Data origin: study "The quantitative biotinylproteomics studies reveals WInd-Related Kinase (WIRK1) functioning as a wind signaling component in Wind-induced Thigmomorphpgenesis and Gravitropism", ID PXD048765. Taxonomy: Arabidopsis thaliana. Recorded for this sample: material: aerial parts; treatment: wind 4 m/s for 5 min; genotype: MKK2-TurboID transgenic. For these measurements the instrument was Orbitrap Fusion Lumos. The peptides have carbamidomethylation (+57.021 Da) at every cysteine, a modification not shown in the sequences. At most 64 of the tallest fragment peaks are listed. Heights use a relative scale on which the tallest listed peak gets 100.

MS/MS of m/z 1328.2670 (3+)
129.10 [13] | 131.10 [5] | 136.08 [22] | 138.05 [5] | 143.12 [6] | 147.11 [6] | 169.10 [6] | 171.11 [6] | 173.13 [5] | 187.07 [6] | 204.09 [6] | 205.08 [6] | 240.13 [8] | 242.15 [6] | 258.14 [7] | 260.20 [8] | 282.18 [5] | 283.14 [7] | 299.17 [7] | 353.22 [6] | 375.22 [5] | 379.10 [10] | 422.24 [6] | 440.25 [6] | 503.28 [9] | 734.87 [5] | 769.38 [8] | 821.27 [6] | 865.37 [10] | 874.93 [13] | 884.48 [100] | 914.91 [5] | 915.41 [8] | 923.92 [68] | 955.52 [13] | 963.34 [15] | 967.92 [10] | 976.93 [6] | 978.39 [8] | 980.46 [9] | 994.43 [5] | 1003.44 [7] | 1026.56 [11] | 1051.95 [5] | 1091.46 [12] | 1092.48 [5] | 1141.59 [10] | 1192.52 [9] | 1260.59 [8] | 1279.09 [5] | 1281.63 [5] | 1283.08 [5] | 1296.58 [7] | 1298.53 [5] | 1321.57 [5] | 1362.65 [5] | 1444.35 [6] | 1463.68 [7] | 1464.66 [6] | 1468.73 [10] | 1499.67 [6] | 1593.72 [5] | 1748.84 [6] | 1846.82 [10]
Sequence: unassigned
Precursor neutral mass: 3981.779 Da